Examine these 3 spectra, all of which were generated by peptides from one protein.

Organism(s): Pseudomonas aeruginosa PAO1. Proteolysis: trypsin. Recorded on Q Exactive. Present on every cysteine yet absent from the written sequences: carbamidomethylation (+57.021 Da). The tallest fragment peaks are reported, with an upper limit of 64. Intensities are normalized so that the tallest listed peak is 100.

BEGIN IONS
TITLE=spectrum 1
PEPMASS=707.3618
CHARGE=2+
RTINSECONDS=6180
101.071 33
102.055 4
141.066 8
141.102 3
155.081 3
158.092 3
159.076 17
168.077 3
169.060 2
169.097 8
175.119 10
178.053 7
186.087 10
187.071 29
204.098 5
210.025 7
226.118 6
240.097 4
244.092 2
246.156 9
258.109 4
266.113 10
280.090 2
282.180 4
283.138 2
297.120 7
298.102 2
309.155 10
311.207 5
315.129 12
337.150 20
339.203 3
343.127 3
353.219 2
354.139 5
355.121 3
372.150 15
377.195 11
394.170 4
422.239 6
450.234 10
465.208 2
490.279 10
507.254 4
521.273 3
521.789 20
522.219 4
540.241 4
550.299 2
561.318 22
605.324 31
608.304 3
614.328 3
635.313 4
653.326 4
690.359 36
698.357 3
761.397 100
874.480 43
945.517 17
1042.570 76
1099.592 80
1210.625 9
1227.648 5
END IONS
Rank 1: GEQGPALAEALMAR (prob. 0.99)
Matched peaks:
immonium Q: 101.07
immonium E: 102.06
internal-PA-28: 141.10
internal-GP: 155.08
y1-17: 158.09
a2: 159.08
b2-18: 169.06
internal-PA: 169.10
y1: 175.12
internal-QG: 186.09
b2: 187.07
internal-GPA: 226.12
internal-EQ-18: 240.10
y2: 246.16
internal-EQ: 258.11
internal-PAL: 282.18
internal-QGP: 283.14
b3-18: 297.12
b3-17: 298.10
b3: 315.13
internal-GPAL: 339.20
internal-PALA: 353.22
b4-18: 354.14
b4-17: 355.12
b4: 372.15
y3: 377.20
y4: 490.28
y10(2+): 521.79
b6: 540.24
y11(2+): 550.30
y5: 561.32
y12-18(2+): 605.32
y12(2+): 614.33
b7-18: 635.31
b7: 653.33
y6: 690.36
precursor-18(2+): 698.36
y7: 761.40
y8: 874.48
y9: 945.52
y10: 1042.57
y11: 1099.59
y12-17: 1210.63
y12: 1227.65

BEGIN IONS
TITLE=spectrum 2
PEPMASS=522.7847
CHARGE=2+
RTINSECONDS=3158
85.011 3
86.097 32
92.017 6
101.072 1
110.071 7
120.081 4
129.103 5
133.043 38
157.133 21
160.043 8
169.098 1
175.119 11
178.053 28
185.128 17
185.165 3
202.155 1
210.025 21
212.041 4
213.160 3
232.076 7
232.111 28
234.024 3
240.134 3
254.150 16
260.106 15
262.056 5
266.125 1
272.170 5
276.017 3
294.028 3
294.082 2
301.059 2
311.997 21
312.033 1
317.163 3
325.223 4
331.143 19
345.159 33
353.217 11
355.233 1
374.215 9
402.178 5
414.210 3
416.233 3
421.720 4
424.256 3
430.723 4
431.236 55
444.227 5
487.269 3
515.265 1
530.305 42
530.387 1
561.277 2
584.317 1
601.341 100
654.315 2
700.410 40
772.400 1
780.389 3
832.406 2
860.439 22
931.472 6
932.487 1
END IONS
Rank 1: LACVAVGGAAR (prob. 0.99)
Matched peaks:
immonium L/I: 86.10
immonium C(cam): 133.04
a2: 157.13
y1: 175.12
b2: 185.13
internal-AC: 232.08
internal-CV-28: 232.11
internal-CV: 260.11
a3: 317.16
internal-ACV: 331.14
b3: 345.16
y4: 374.22
internal-ACVA: 402.18
y5-17: 414.21
a4: 416.23
y9(2+): 430.72
y5: 431.24
b4: 444.23
a5: 487.27
b5: 515.27
y6: 530.31
y7-17: 584.32
y7: 601.34
y8: 700.41
y9: 860.44
y10: 931.47

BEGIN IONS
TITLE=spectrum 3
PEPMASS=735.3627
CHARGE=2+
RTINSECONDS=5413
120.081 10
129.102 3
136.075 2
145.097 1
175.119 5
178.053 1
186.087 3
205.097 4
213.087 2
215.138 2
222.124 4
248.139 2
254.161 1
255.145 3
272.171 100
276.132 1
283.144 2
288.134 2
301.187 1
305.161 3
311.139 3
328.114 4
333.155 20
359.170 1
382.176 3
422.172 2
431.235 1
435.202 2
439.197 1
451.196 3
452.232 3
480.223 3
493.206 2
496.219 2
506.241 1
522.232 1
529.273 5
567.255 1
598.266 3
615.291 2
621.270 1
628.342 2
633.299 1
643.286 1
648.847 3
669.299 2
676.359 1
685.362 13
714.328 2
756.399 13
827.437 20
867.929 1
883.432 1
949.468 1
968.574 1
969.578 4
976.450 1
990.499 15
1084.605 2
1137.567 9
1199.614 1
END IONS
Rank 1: FGQFYAAGVAADPR (prob. 0.99)
Matched peaks:
immonium F: 120.08
immonium Y: 136.08
y1: 175.12
internal-GQ: 186.09
b2: 205.10
internal-DP: 213.09
internal-QF-28: 248.14
y2-18: 254.16
y2-17: 255.15
y2: 272.17
internal-QF: 276.13
internal-FY-28: 283.14
a3: 305.16
internal-FY: 311.14
b3: 333.16
internal-FYA: 382.18
internal-QFY: 439.20
a4: 452.23
b4: 480.22
internal-GQFY: 496.22
y5: 529.27
a5: 615.29
y6: 628.34
b5: 643.29
y7: 685.36
b6: 714.33
y8: 756.40
y9: 827.44
y10: 990.50
y11: 1137.57

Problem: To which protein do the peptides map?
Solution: Pyochelin biosynthetic protein PchG (pchG, Q9HWG5).

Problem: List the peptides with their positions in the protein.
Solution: FGQFYAAGVAADPR (14-27), LACVAVGGAAR (65-75), GEQGPALAEALMAR (76-89).

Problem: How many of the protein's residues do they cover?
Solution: The sequence coverage is 39 of 349 residues, equal to 11%.